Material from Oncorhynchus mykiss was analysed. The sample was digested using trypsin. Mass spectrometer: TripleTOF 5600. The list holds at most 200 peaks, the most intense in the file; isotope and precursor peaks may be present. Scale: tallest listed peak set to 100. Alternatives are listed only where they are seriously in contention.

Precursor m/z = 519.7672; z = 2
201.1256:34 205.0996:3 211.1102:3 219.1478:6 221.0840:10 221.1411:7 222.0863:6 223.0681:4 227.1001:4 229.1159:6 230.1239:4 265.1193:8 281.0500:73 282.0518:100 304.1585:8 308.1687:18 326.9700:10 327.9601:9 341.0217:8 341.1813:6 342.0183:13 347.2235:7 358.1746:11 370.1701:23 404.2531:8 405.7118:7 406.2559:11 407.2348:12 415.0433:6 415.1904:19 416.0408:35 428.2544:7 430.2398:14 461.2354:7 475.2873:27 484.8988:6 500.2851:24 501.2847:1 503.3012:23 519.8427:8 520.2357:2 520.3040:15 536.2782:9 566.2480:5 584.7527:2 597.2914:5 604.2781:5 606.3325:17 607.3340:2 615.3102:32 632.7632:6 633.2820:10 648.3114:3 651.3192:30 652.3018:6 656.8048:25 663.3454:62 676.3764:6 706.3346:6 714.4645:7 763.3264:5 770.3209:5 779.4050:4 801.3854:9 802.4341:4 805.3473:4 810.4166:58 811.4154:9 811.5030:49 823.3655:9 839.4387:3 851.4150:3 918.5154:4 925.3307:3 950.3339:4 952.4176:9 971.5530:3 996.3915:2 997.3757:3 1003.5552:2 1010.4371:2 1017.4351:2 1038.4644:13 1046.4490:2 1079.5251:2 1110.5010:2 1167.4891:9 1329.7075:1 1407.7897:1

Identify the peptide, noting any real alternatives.
EVFGMAGTVK
Estimated probability: 0.99

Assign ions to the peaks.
{"201.1256": "a2", "211.1102": "b2-H2O", "229.1159": "b2", "347.2235": "y3", "358.1746": "b3-H2O", "404.2531": "y4", "405.7118": "y8^2+", "415.1904": "b4-H2O", "475.2873": "y5", "606.3325": "y6", "607.3340": "y6 13C", "663.3454": "y7", "810.4166": "y8", "811.4154": "y8 13C"}

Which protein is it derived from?
Myelin expression factor 2 (A0A8L0DT64), residues 292 to 301 (not unique: other genes encoding it, 5).

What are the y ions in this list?
y3, y4, y5, y6, y7 and y8.

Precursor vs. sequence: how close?
Error -1.7 ppm vs. calculated m/z 519.7681.

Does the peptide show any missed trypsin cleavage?
None present.